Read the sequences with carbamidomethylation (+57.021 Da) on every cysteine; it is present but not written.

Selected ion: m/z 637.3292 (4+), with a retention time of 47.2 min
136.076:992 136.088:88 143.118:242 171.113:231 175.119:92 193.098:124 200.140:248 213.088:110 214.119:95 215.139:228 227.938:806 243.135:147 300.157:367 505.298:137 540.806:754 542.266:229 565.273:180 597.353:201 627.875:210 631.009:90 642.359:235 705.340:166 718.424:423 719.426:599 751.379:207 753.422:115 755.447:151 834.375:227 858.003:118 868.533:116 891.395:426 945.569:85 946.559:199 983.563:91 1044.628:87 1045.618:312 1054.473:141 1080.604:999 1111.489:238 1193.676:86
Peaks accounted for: imm. Y (136.08), int(GL-CO) (143.12), int(GL) (171.11), int(PD) (213.09), int(LE-CO) (215.14), int(LE) (243.14), int(GLE) (300.16), y5 (505.30), y10^2 (540.81), b4 (542.27), y11^2 (597.35), y6 (642.36), b5 (705.34), y13^2 (718.42), y7 (755.45), b6 (834.38), y8 (868.53), b7 (891.40), y9 (983.56), b8 (1054.47), y10 (1080.60), b9 (1111.49), y11 (1193.68)
Top hit: ERQQYEGYGLEIPDILHASSLK
Certainty: 99%
Chemical formula: C113H176N30O37
Precursor error: +2.5 ppm
Matched intensity: 65%
Bonds covered: 13 of 21
Neutral mass: 2545.288 Da

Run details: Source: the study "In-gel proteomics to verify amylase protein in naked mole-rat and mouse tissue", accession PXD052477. Species in the dataset: Mus musculus and Heterocephalus glaber. Experimental condition: extract: in-gel tryptic digest. The enzyme used for digestion was trypsin. Acquisition: HCD on Orbitrap Exploris 480.